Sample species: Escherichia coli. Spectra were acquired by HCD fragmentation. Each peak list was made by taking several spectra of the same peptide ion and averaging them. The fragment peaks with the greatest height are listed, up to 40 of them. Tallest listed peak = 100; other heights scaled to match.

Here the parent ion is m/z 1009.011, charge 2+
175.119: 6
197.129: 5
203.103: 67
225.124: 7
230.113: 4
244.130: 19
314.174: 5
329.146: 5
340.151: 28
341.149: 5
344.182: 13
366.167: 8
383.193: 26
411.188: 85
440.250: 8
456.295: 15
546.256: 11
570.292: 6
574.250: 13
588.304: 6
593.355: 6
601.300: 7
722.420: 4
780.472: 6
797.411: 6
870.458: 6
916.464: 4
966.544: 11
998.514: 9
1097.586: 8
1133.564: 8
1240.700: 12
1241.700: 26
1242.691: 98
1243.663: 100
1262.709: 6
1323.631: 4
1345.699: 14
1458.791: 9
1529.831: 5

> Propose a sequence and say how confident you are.
TEQEALTFVQNYHPALR, near certain, 99%

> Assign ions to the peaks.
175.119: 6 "y1"
197.129: 5 "?"
203.103: 67 "a2"
225.124: 7 "?"
230.113: 4 "?"
244.130: 19 "?"
314.174: 5 "internal EAL"
329.146: 5 "internal QEA"
340.151: 28 "?"
341.149: 5 "b3-H2O"
344.182: 13 "?"
366.167: 8 "?"
383.193: 26 "?"
411.188: 85 "?"
440.250: 8 "?"
456.295: 15 "y4"
546.256: 11 "?"
570.292: 6 "?"
574.250: 13 "?"
588.304: 6 "?"
593.355: 6 "y5"
601.300: 7 "?"
722.420: 4 "?"
780.472: 6 "?"
797.411: 6 "?"
870.458: 6 "y7"
916.464: 4 "?"
966.544: 11 "?"
998.514: 9 "y8"
1097.586: 8 "y9"
1133.564: 8 "?"
1240.700: 12 "?"
1241.700: 26 "?"
1242.691: 98 "?"
1243.663: 100 "?"
1262.709: 6 "?"
1323.631: 4 "?"
1345.699: 14 "y11"
1458.791: 9 "y12"
1529.831: 5 "y13"

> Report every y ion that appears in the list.
y1, y4, y5, y7, y8, y9, y11, y12 and y13.

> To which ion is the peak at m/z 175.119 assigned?
That's y1 at m/z 175.119, in other words the last residue (R), charge 1+.